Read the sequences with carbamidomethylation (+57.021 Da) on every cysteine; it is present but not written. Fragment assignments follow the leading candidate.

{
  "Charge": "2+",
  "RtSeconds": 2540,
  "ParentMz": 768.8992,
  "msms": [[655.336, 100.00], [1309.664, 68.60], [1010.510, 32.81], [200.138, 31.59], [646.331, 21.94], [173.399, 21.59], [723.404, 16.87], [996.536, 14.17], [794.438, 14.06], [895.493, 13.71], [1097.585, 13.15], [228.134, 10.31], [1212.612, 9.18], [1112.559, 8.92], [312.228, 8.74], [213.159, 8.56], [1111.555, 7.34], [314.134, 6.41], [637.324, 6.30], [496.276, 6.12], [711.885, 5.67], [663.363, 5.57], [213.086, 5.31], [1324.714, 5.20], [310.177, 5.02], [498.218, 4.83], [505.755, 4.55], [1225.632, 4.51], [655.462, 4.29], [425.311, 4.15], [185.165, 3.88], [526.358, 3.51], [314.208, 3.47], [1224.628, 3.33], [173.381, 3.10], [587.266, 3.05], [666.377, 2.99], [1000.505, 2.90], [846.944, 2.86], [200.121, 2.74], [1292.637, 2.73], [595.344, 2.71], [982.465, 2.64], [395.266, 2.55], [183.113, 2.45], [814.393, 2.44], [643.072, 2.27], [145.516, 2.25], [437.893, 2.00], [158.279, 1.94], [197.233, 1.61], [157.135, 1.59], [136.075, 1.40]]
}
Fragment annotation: nothing assigned
Candidates, best first: no reliable match

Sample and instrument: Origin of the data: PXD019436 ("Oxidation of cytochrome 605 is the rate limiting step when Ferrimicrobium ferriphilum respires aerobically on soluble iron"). The sample originates from Ferrimicrobium acidiphilum DSM 19497. Experimental condition: run type: fraction series; strain: DSM 19497; material: cells; fraction: basic reverse phase fraction 07. enzyme=trypsin. The instrument was Orbitrap Fusion, and the fragmentation method was HCD.